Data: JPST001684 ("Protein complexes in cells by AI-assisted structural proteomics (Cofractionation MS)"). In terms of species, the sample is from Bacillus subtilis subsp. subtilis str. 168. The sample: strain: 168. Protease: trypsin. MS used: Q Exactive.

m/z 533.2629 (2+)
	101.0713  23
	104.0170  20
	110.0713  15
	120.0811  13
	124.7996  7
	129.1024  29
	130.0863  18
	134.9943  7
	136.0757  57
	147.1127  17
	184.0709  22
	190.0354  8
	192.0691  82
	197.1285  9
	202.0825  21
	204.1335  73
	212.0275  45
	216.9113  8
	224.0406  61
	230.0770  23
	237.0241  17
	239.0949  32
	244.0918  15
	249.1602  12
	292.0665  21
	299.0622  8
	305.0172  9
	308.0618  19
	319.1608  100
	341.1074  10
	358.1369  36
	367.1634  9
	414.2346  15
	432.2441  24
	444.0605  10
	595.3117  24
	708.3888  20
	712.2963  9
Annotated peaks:
  147.1127 y1
  204.1335 y2
  319.1608 y3
  432.2441 y4
  595.3117 y5
  708.3888 y6
  230.0770 b2
  358.1369 b3
  129.1024 y1-18
  130.0863 y1-17
  414.2346 y4-18
  341.1074 b3-17
  202.0825 a2
  244.0918 int. DQ
  101.0713 imm. Q
  136.0757 imm. Y
Candidate peptides: {"NDQLYIN[Deamidated]GK": "99%"}
Mods: deamidation on N7; Precursor mass error: -2.4 ppm; Bond coverage: 7 of 8; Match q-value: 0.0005; Protein match: Signal peptidase I S (sipS, P28628); Protein's organism: Bacillus subtilis; Observed mass: 1064.511 Da; Stretches of unproven order: N1-D2